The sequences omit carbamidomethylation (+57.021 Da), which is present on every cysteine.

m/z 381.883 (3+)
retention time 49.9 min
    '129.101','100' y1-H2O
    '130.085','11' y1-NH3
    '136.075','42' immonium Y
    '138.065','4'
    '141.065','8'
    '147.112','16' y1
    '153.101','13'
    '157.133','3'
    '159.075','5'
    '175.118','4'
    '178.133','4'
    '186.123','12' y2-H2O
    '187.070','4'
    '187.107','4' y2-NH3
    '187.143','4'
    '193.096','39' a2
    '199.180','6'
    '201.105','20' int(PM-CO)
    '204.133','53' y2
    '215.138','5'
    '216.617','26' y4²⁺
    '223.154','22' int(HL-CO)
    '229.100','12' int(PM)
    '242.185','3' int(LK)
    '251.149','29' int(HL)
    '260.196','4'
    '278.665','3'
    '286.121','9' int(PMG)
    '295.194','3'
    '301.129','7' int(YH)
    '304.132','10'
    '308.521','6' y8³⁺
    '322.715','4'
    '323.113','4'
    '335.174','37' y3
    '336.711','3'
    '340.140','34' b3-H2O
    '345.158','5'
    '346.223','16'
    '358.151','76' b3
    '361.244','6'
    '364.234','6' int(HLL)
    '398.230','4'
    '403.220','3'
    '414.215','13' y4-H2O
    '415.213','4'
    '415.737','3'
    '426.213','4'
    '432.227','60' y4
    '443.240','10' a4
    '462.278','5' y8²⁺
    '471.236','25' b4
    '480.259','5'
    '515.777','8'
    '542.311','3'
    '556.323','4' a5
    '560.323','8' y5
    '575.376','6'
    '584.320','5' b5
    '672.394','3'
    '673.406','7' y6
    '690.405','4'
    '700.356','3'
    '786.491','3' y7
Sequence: GYHLLKPMGK 0.99
Molecular formula: C53H86N14O12S
Explained intensity: 81%
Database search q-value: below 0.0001
Source protein: Synaptic vesicle membrane protein VAT-1 homolog (Vat1, Q62465)
Protein positions: 285-294

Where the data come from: organism=Mus musculus. Digestion of the proteins employed trypsin. Note that the data were acquired on Orbitrap Fusion Lumos with HCD fragmentation.